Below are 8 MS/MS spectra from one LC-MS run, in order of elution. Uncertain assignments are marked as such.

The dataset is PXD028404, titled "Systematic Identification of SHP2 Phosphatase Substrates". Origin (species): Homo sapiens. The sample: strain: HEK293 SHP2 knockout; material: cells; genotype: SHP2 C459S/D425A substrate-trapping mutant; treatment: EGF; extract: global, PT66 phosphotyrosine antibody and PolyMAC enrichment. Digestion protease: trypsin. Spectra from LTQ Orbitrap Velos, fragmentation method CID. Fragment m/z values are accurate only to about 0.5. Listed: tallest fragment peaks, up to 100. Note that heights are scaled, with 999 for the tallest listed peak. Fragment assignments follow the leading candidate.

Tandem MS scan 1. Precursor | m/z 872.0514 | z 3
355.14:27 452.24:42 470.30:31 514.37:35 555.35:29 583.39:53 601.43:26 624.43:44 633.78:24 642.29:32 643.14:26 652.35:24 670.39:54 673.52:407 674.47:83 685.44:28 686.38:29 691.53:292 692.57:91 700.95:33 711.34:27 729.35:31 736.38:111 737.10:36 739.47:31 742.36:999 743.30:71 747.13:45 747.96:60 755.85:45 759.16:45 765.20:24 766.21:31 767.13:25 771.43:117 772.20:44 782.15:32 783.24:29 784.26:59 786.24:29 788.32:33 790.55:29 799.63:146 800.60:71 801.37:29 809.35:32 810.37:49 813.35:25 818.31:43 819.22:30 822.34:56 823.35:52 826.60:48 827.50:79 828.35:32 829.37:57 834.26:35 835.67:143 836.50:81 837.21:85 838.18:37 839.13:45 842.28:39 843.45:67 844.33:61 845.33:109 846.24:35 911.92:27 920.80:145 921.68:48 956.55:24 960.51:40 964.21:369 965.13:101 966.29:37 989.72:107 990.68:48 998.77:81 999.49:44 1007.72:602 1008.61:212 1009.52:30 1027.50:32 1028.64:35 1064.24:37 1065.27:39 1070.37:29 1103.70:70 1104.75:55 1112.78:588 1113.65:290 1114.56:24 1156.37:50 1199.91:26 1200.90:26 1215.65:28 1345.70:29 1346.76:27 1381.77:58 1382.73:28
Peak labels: 601.43 -> b6 | 642.29 -> y4 | 691.53 -> y12 2+ | 736.38 -> y20-H2O 3+ or y20-NH3 3+ | 742.36 -> y20 3+ | 771.43 -> y21 3+ | 799.63 -> y14 2+ | 843.45 -> y6 | 920.80 -> y16 2+ | 964.21 -> y17 2+ | 998.77 -> y18-H2O 2+ or y18-NH3 2+ | 1007.72 -> y18 2+ | 1027.50 -> y8 | 1112.78 -> y20 2+ | 1381.77 -> y12 | 1382.73 -> y12 iso1
Best hit: ESSSPLSSNQSEPGSIALNSY(+79.97)HSR (prob. 98%)
Modifications: phosphorylation on Y21; Monoisotopic mass: 2613.1344 Da; Precursor error: -0.8 ppm; Bond coverage: 10 of 23; Species: Homo sapiens; Order not fixed by the main ion series: E1-S3, P5-L6, N9-Q10, S11-E12, P13-I16, A17-L18, N19-S20, Y21-R24

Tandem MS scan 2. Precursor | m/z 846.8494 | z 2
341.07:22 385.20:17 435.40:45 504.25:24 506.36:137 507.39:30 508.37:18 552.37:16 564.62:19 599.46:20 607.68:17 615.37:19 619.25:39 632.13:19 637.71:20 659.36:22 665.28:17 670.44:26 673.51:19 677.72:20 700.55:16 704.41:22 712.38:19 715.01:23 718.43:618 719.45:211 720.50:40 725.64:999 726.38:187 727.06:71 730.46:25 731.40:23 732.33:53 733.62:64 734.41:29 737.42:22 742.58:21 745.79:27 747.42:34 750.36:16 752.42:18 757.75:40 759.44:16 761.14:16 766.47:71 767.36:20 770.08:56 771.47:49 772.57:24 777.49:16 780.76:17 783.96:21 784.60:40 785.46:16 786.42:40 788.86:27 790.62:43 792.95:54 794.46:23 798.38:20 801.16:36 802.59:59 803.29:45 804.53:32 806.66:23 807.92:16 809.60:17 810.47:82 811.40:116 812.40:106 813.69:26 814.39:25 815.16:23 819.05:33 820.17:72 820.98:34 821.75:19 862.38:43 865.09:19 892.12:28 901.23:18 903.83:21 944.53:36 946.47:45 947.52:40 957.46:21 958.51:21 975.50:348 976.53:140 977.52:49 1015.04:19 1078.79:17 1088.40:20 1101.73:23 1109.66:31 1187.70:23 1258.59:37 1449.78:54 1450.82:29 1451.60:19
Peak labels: 435.40 -> y3 | 506.36 -> y4 | 507.39 -> y4 iso1 | 718.43 -> y6 | 719.45 -> y6 iso1 | 725.64 -> y11 2+ | 730.46 -> b5-NH3 | 747.42 -> b5 | 862.38 -> b6 | 946.47 -> y8 | 957.46 -> b7-H2O | 958.51 -> b7-NH3 | 975.50 -> b7 | 976.53 -> b7 iso1 | 1109.66 -> y9 | 1187.70 -> b9 | 1258.59 -> b10 | 1449.78 -> y11 | 1450.82 -> y11 iso1
Best hit: DQPY(+79.97)YDIPDAPYR (prob. 55%) or DQPYY(+79.97)DIPDAPYR (prob. 45%)
The fragments leave the site open.
Species: Homo sapiens

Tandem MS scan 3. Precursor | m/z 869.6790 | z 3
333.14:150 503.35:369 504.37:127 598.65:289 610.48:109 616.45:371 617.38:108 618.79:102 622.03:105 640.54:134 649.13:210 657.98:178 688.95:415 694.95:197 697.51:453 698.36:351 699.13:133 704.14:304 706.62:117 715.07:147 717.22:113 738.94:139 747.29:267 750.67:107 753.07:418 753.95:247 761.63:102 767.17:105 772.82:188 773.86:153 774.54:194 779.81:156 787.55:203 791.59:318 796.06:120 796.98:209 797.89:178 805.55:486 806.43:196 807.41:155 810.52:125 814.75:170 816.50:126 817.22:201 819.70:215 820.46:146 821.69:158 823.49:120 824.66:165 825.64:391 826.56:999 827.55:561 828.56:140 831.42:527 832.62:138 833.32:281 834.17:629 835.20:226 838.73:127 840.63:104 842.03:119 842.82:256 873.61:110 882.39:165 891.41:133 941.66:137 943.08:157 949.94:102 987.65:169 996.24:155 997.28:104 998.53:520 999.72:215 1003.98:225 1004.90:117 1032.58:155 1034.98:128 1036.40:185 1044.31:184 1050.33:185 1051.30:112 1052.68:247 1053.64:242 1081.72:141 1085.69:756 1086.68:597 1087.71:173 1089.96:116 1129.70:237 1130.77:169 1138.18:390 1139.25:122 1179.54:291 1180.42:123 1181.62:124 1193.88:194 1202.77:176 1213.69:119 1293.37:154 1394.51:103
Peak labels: 333.14 -> y3 | 503.35 -> y5 | 504.37 -> y5 iso1 | 616.45 -> y6 | 617.38 -> y6 iso1 | 657.98 -> y13 2+ | 688.95 -> b12-H2O 2+ | 715.07 -> y14 2+ | 805.55 -> b14 2+ | 826.56 -> y8 | 827.55 -> y8 iso1 | 834.17 -> b15 2+ | 941.66 -> y9 | 998.53 -> y10 | 999.72 -> y10 iso1 | 1003.98 -> b19-H3PO4 2+ | 1032.58 -> b20-H3PO4 2+ | 1050.33 -> b9 | 1051.30 -> b9 iso1 | 1081.72 -> b20 2+ | 1085.69 -> y11 | 1086.68 -> y11 iso1 | 1138.18 -> b21 2+ | 1202.77 -> b22 2+ | 1213.69 -> y12 | 1293.37 -> b11 | 1394.51 -> b12
Best hit: HGS(+79.97)GADSDY(+79.97)ENTQSGDPLLGLEGK (prob. 45%) or HGSGADS(+79.97)DY(+79.97)ENTQSGDPLLGLEGK (prob. 30%) or HGS(+79.97)GADS(+79.97)DYENTQSGDPLLGLEGK (prob. 20%)
The fragments leave the site open.
Species: Homo sapiens

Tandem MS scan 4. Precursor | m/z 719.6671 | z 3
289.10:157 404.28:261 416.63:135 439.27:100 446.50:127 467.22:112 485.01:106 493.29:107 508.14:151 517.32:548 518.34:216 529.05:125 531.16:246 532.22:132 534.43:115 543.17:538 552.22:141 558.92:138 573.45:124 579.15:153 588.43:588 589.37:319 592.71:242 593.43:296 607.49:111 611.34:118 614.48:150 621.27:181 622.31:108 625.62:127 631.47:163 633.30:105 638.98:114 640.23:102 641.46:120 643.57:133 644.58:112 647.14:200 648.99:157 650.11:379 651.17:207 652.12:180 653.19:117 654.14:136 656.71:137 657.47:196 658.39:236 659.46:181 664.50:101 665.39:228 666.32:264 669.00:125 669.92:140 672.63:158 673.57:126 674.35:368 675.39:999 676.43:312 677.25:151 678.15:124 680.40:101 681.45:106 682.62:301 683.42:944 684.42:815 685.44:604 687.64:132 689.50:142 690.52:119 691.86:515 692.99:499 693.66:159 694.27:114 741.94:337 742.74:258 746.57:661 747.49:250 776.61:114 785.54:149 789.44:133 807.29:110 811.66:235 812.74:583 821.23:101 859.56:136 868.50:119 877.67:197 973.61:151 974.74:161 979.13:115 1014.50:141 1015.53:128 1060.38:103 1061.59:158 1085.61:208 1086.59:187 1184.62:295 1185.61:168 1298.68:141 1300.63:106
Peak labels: 404.28 -> y3 | 517.32 -> y4 | 518.34 -> y4 iso1 | 588.43 -> y5 | 621.27 -> b11 2+ | 650.11 -> b12 2+ | 658.39 -> y6-NH3 | 674.35 -> b5 | 675.39 -> y6 | 676.43 -> y6 iso1 | 741.94 -> b14 2+ | 746.57 -> y7 | 747.49 -> y7 iso1 | 785.54 -> b15 2+ | 789.44 -> b6 | 821.23 -> b16 2+ | 859.56 -> y8 | 868.50 -> b17-H2O 2+ or b7-H2O | 877.67 -> b17 2+ | 973.61 -> y10 | 979.13 -> y18 2+ | 1014.50 -> b8 | 1085.61 -> b9 | 1184.62 -> b10 | 1185.61 -> b10 iso1 | 1298.68 -> b12
Best hit: TVTY(+79.97)EDPQAVGGLASALDNR (prob. 95%)
Modifications: phosphorylation on Y4; Monoisotopic mass: 2155.9787 Da; Precursor error: +0.4 ppm; Bond coverage: 13 of 19; Species: Homo sapiens; Order not fixed by the main ion series: T1-V2, T3-E5, P7-Q8, D18-R20

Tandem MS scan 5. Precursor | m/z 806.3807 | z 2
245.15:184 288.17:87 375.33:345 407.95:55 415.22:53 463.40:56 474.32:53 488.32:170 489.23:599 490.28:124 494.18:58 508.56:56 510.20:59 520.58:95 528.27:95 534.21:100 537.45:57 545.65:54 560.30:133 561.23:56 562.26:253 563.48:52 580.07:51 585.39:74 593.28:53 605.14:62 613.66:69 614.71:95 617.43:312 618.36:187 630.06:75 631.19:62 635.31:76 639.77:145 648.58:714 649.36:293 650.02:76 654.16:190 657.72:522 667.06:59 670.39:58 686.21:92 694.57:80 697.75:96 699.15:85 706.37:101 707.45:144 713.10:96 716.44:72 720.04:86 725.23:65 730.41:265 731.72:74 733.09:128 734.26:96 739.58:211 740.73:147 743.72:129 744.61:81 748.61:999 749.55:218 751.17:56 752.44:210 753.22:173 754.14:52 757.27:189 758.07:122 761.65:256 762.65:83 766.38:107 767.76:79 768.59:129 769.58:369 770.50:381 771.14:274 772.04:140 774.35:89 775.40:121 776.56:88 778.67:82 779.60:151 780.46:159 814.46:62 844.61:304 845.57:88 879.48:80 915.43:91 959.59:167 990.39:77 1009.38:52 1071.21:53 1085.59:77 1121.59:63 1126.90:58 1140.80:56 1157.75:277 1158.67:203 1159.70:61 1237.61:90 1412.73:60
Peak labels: 288.17 -> b3 or y2 | 375.33 -> y3 | 488.32 -> y4 | 534.21 -> b5-H2O | 617.43 -> y5 | 635.31 -> b6-H2O | 657.72 -> y12-H3PO4 2+ | 670.39 -> b7-H3PO4 | 706.37 -> y12 2+ | 730.41 -> y6 | 844.61 -> y7 | 845.57 -> y7 iso1 | 959.59 -> y8 | 1140.80 -> y10-NH3 | 1157.75 -> y10 | 1158.67 -> y10 iso1 | 1237.61 -> b11
Best hit: SLSS(+79.97)PTDNLELSLR (prob. 80%) or SLS(+79.97)SPTDNLELSLR (prob. 15%)
The fragments leave the site open.
Species: Homo sapiens

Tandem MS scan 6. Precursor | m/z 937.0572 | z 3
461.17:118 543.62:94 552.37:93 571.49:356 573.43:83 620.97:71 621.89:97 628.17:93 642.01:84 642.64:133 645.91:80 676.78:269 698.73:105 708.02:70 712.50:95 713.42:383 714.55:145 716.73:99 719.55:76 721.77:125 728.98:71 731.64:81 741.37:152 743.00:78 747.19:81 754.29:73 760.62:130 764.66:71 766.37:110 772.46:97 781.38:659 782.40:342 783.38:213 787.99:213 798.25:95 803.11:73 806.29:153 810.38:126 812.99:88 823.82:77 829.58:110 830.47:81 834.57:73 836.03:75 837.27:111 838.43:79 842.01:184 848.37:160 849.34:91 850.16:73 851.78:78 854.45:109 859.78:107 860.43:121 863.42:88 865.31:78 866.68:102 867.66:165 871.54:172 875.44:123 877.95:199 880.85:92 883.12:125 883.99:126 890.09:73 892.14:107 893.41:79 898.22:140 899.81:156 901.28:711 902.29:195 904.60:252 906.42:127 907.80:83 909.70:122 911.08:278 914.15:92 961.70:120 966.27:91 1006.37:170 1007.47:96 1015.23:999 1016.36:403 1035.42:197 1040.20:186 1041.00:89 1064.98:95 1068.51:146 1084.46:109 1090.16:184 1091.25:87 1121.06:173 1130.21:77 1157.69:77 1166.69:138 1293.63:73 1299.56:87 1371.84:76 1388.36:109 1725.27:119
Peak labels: 571.49 -> y5 | 712.50 -> b13-H3PO4 2+ | 713.42 -> y7 | 714.55 -> y7 iso1 | 719.55 -> y13-H2O 2+ | 781.38 -> b7 | 782.40 -> b7 iso1 | 834.57 -> y15 2+ | 904.60 -> p-H3PO4 3+ | 961.70 -> y9 | 1015.23 -> y18 2+ | 1035.42 -> b19-H3PO4 2+ | 1084.46 -> b19 2+
Best hit: NLDPDPEPPS(+79.97)PDS(+79.97)PTETFAAPAEVR (prob. 80%)

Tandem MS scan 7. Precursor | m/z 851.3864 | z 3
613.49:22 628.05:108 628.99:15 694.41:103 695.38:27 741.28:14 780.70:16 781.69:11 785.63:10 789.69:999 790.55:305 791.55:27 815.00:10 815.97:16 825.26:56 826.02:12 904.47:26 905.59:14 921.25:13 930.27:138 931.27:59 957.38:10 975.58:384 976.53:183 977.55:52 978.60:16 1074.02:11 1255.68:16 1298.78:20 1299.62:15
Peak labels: 613.49 -> y5 | 628.05 -> y10 2+ | 694.41 -> b5 | 695.38 -> b5 iso1 | 789.69 -> y13 2+ | 825.26 -> y14 2+ | 904.47 -> b7 | 905.59 -> b7 iso1 | 930.27 -> y16 2+ | 975.58 -> b8 | 976.53 -> b8 iso1
Best hit: HEY(+79.97)ALPLAPPEPEY(+79.97)ATPIVER (prob. 75%) or HEY(+79.97)ALPLAPPEPEYAT(+79.97)PIVER (prob. 15%)
The fragments leave the site open.
Species: Homo sapiens

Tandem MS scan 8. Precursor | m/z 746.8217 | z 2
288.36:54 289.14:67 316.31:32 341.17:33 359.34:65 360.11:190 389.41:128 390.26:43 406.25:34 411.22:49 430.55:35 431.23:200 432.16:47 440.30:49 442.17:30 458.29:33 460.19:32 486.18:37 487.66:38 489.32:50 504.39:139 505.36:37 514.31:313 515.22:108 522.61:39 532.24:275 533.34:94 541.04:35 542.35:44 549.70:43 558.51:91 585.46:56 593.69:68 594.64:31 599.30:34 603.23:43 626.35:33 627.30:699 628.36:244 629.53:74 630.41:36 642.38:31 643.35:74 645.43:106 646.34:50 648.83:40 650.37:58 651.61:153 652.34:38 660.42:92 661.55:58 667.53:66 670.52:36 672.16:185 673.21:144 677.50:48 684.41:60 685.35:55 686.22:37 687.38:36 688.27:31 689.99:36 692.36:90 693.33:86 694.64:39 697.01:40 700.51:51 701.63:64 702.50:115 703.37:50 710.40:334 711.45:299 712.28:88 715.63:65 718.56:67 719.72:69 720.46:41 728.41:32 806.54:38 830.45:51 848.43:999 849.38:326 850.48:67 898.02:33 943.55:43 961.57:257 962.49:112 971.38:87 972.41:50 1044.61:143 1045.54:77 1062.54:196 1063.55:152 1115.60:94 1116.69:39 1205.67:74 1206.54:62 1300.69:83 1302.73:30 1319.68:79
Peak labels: 288.36 -> y2 | 289.14 -> b2 | 360.11 -> b3 | 389.41 -> y3 | 390.26 -> y3 iso1 | 431.23 -> b4 | 432.16 -> b4 iso1 | 504.39 -> y4 | 505.36 -> y4 iso1 | 514.31 -> b5-H2O | 515.22 -> b5-H2O iso1 | 532.24 -> b5 | 533.34 -> b5 iso1 | 558.51 -> y9-H2O 2+ | 627.30 -> b6-H2O | 628.36 -> b6-H2O iso1 | 645.43 -> b6 | 646.34 -> b6 iso1 | 660.42 -> y11 2+ | 728.41 -> b7-H2O | 830.45 -> y6-H2O | 848.43 -> y6 | 849.38 -> y6 iso1 | 943.55 -> y7-H2O | 961.57 -> y7 | 962.49 -> y7 iso1 | 971.38 -> b8-H2O | 972.41 -> b8-H2O iso1 | 1044.61 -> y8-H2O | 1062.54 -> y8 | 1063.55 -> y8 iso1 | 1115.60 -> y9-H2O | 1116.69 -> y9-H2O iso1 | 1319.68 -> y11
Best hit: (+42.01)-MDAATLTY(+79.97)DTLR (prob. 85%) or (+42.01)-MDAATLT(+79.97)YDTLR (prob. 15%)
The fragments leave the site open.
Modifications: acetylation on the N-terminus and phosphorylation on Y8; Monoisotopic mass: 1491.6317 Da; Precursor error: -1.9 ppm; Bond coverage: 9 of 11; Species: Homo sapiens; Order not fixed by the main ion series: T7-Y8, L11-R12